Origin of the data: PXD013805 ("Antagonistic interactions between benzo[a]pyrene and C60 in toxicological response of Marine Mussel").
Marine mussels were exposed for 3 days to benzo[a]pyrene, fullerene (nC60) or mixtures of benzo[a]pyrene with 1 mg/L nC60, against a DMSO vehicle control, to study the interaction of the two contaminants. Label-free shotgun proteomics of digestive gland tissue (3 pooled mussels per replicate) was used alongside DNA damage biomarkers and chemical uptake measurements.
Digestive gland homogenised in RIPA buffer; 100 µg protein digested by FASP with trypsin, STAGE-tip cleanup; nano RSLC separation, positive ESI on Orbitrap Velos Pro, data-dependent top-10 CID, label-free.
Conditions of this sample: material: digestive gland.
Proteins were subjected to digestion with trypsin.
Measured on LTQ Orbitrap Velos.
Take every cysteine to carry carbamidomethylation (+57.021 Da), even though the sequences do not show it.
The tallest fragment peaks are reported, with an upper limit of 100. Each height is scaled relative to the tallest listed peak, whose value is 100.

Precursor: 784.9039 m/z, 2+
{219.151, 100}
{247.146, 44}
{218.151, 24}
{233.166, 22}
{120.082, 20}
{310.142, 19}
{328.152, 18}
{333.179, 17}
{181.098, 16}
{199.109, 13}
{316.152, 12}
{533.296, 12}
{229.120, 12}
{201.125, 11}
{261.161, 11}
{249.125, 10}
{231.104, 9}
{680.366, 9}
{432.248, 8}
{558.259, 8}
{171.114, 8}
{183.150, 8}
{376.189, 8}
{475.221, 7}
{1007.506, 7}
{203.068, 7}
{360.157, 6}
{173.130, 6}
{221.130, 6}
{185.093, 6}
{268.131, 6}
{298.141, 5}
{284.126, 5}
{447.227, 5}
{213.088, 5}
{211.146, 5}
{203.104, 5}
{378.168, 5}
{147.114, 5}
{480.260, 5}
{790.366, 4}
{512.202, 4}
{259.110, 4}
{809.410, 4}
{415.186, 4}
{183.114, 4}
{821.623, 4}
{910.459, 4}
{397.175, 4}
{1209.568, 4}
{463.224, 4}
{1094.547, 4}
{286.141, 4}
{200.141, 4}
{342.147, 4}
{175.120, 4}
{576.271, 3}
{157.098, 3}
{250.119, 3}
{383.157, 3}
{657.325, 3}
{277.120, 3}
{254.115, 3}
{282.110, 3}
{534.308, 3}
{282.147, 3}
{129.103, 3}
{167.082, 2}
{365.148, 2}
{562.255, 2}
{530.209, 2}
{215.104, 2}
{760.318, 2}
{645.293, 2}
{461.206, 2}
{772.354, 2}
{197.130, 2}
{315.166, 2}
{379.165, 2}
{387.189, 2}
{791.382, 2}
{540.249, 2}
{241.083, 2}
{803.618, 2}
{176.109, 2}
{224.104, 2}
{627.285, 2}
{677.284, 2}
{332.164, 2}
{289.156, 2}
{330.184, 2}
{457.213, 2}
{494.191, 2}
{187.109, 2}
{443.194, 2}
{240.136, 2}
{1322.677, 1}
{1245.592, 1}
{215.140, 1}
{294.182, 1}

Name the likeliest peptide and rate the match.
VFLDSPTEFTVDAK
Est. probability: 99%

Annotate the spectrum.
a2 (219.151), b2 (247.146), y2 (218.151), internal FL-CO (233.166), imm. F (120.082), internal PTE-H2O (310.142), internal PTE (328.152), y3 (333.179), internal PT-H2O (181.098), internal PT (199.109), y3-NH3 (316.152), y5 (533.296), internal LD (229.120), y2-NH3 (201.125), internal FL (261.161), internal FT (249.125), y6 (680.366), y4 (432.248), internal PT-CO (171.114), internal FLD (376.189), internal PTEF (475.221), y9 (1007.506), internal DS (203.068), internal TEF-H2O (360.157), internal FT-CO (221.130), internal SP (185.093), internal SPT-H2O (268.131), internal TEF (378.168), y1 (147.114), internal EF-H2O (259.110), y7 (809.410), internal SPTE (415.186), y8 (910.459), y11 (1209.568), internal FLDS (463.224), y10 (1094.547), internal SPT (286.141), y2-H2O (200.141), internal PTEFT (576.271), internal SP-CO (157.098), internal EF (277.120), y1-H2O (129.103), internal SP-H2O (167.082), internal VD (215.104), y3-H2O (315.166), internal TVDA (387.189), internal VD-CO (187.109)